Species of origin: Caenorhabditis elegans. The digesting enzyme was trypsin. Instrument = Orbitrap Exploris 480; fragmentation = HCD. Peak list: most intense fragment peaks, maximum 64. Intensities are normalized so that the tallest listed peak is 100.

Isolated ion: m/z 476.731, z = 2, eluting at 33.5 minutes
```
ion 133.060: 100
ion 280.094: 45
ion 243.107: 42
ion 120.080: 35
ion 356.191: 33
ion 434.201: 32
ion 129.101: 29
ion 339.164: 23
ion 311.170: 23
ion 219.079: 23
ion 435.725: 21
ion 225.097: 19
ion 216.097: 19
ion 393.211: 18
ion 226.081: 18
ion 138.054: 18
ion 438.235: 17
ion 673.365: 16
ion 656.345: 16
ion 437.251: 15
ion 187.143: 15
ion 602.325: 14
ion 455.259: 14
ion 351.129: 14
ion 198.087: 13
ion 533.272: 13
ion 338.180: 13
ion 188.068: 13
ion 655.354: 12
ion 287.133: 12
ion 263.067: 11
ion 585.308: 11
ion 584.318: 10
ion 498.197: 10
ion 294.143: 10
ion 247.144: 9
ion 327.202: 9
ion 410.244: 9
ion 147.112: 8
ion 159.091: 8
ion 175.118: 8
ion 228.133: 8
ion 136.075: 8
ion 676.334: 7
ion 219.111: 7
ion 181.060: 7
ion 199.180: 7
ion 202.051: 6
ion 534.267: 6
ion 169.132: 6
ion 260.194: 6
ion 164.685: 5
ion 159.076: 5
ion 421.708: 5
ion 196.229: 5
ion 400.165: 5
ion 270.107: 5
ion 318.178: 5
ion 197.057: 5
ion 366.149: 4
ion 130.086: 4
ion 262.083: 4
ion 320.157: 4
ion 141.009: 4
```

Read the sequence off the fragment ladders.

The precursor is at m/z 476.731, its charge is 2+, and its neutral mass is 951.447 Da.

Take water plus a proton (19.018) as the start and read the y series from the C-terminus:
y1 133.060: +114.042 = N
y2 280.094: +147.034 = M(+15.99)
y3 351.129: +71.035 = A
y4 498.197: +147.068 = F
From the last y ion up to MH+: 454.26 = a stretch of undetermined residues

b ions: N-terminus first, starting mass one proton (1.007):
b2 243.107: +242.100 = a gap, perhaps N + Q
b3 356.191: +113.084 = L/I
b4 455.259: +99.068 = V
b5 602.325: +147.066 = F
b6 673.365: +71.040 = A
The gap from the last b ion to the whole peptide (MH+, less water) is 261.08, which corresponds to a gap, perhaps C(+57.02) + T, or M(+15.99) + N

These steps get as far as [gap 242.100]LVFAM[Oxidation]N, leaving the gaps open. L stands for leucine or isoleucine, which have the same mass.

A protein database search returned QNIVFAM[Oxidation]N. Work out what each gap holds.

The gap of 242.100 is QN, calculated 242.102.
Its calculated mass is 951.448 Da, and the precursor gives 951.447.

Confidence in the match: confident
Annotation: 133.060 y1+; 280.094 y2+; 351.129 y3+; 498.197 y4+; 243.107 b2+; 356.191 b3+; 455.259 b4+; 602.325 b5+; 673.365 b6+; 216.097 y2-CH4SO+; 262.083 y2-H2O+; 263.067 y2-NH3+; 287.133 y3-CH4SO+; 434.201 y4-CH4SO+; 533.272 y5-CH4SO+; 225.097 b2-H2O+; 226.081 b2-NH3+; 338.180 b3-H2O+; 339.164 b3-NH3+; 437.251 b4-H2O+; 438.235 b4-NH3+; 584.318 b5-H2O+; 585.308 b5-NH3+; 655.354 b6-H2O+; 656.345 b6-NH3+; 219.079 int. AM[Oxidation]; 219.111 int. FA; 228.133 int. NI; 247.144 int. VF; 318.178 int. VFA; 327.202 int. NIV; 120.080 imm. F